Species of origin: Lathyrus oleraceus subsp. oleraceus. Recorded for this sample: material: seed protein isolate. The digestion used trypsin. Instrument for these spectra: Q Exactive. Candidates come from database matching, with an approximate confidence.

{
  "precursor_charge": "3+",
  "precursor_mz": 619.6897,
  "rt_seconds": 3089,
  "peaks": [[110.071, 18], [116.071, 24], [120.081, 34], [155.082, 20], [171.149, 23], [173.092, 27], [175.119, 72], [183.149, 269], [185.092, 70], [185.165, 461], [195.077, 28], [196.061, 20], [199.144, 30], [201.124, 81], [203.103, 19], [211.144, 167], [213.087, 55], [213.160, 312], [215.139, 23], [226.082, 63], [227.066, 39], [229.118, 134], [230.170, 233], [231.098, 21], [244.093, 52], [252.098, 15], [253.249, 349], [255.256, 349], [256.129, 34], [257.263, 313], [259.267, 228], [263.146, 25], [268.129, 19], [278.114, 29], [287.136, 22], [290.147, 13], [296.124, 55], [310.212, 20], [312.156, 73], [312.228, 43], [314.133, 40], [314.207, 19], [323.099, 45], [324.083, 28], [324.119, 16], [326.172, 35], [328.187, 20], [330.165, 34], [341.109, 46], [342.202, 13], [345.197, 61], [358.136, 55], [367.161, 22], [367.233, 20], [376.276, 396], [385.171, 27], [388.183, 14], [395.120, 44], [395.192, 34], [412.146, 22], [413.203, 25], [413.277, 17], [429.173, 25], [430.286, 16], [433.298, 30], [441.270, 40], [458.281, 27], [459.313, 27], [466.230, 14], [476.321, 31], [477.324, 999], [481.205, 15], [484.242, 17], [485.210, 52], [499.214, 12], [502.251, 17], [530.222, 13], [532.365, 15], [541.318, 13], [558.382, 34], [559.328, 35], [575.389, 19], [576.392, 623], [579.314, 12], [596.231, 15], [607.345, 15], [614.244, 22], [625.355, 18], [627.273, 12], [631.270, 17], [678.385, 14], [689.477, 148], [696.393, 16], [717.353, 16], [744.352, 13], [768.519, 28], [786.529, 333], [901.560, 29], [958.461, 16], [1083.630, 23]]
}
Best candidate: LVVETTANQDPLVTK[+229.1629] - 99%
Mods: a TMT 6/10/11-plex tag on K15
Elemental formula: C79[13C]4H142N19[15N]O27
Backbone bonds with an ion: 9 of 14
From protein: Superoxide dismutase (KIW84_052142, A0A9D5AH16)
Organism: Pisum sativum
Neutral mass: 1856.047 Da
Peak annotations: int. TA-H2O (155.082), int. VV-CO (171.149), int. TA (173.092), int. PL-CO (183.149), int. DP-CO (185.092), a2 (185.165), int. VV (199.144), int. VT (201.124), int. TT (203.103), int. PL (211.144), int. DP (213.087), b2 (213.160), int. VE (229.118), tag ion (230.170), int. ET (231.098), int. QD (244.093), int. TAN (287.136), int. PLV (310.212), int. VET-H2O (312.156), b3 (312.228), int. LVT (314.207), int. DPL (326.172), int. VVE (328.187), int. VET (330.165), int. NQD (358.136), y1 (376.276), int. TTAN (388.183), a4 (413.277), int. ANQD (429.173), b4 (441.270), y2-H2O (459.313), y2 (477.324), y3-H2O (558.382), y3 (576.392), b6-H2O (625.355), y4 (689.477), b7-H2O (696.393), y5-H2O (768.519), y5 (786.529), y6 (901.560)